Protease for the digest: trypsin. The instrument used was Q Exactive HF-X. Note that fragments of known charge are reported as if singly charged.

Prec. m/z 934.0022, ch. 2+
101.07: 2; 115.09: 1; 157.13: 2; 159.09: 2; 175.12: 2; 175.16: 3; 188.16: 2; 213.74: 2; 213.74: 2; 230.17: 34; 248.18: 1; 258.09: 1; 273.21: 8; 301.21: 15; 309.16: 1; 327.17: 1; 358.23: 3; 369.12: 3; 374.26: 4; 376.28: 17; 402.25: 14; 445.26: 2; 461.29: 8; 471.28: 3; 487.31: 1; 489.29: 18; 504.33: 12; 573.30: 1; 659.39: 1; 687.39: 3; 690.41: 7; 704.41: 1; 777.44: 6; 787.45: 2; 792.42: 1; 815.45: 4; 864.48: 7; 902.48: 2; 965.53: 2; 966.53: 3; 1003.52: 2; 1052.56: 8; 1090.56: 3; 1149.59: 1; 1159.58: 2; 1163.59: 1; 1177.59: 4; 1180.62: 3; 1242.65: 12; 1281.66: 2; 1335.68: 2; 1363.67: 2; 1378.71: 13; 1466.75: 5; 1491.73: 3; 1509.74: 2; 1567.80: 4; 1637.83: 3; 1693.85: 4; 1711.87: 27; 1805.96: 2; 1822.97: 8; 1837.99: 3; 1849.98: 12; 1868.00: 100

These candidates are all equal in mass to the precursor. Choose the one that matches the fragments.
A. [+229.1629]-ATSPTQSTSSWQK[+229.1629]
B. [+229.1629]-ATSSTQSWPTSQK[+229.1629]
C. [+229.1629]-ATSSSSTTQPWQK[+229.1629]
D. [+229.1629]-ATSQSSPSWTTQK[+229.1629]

A. The number of matched b and y ions is 21 for A, 8 for B, 11 for C and 8 for D.

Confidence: very high, 99%
Fragment matches: 230.17 tag ion; 489.29 b(3); 376.28 y(1); 301.21 b(1); 402.25 b(2); 1378.71 y(10); 504.33 y(2); 1052.56 y(7); 273.21 a(1); 461.29 a(3); 690.41 y(3); 864.48 y(5); 777.44 y(4); 815.45 b(6); 374.26 a(2); 1177.59 b(10); 471.28 b(3)-H2O; 687.39 b(5); 1491.73 b(12); 1180.62 y(8); 1090.56 b(9); 1003.52 b(8); 1335.68 a(11); 787.45 a(6); 902.48 b(7); 965.53 y(6); 159.09 imm W; 1159.58 b(10)-H2O; 1281.66 y(9); 101.07 imm Q; 1363.67 b(11); 1163.59 y(8)-NH3; 487.31 y(2)-NH3; 309.16 internal-PTQ-H2O; 1149.59 a(10); 659.39 a(5); 327.17 internal-PTQ